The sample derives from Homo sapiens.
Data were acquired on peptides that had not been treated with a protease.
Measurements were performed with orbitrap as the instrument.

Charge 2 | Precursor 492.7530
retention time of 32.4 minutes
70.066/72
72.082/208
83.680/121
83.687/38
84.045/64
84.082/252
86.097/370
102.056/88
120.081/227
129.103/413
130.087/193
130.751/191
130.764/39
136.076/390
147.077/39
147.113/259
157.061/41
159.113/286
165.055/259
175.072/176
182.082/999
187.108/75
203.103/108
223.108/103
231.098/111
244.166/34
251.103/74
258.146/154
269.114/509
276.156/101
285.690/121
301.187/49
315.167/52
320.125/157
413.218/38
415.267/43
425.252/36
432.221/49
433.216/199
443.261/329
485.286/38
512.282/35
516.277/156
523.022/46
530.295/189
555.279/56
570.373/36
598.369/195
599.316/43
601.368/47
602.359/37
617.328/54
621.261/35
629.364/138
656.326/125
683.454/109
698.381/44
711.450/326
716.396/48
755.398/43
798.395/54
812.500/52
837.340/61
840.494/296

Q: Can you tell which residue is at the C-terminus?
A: The residue is tyrosine (Y).

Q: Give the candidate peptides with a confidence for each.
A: {"SVKGSGISSY": "99%"}

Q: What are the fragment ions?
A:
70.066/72 n/a
72.082/208 V immonium
83.680/121 n/a
83.687/38 n/a
84.045/64 n/a
84.082/252 K-NH3 immonium
86.097/370 L/I immonium
102.056/88 n/a
120.081/227 n/a
129.103/413 n/a
130.087/193 n/a
130.751/191 n/a
130.764/39 n/a
136.076/390 Y immonium
147.077/39 n/a
147.113/259 n/a
157.061/41 n/a
159.113/286 a2
165.055/259 n/a
175.072/176 n/a
182.082/999 y1
187.108/75 b2
203.103/108 n/a
223.108/103 n/a
231.098/111 n/a
244.166/34 n/a
251.103/74 y2-H2O
258.146/154 internal SGI
269.114/509 y2
276.156/101 n/a
285.690/121 n/a
301.187/49 n/a
315.167/52 internal GSGI
320.125/157 n/a
413.218/38 n/a
415.267/43 n/a
425.252/36 n/a
432.221/49 n/a
433.216/199 n/a
443.261/329 n/a
485.286/38 n/a
512.282/35 n/a
516.277/156 b6
523.022/46 n/a
530.295/189 n/a
555.279/56 n/a
570.373/36 n/a
598.369/195 n/a
599.316/43 n/a
601.368/47 a7
602.359/37 n/a
617.328/54 n/a
621.261/35 n/a
629.364/138 b7
656.326/125 n/a
683.454/109 n/a
698.381/44 b8-H2O
711.450/326 n/a
716.396/48 b8
755.398/43 n/a
798.395/54 y8
812.500/52 n/a
837.340/61 n/a
840.494/296 n/a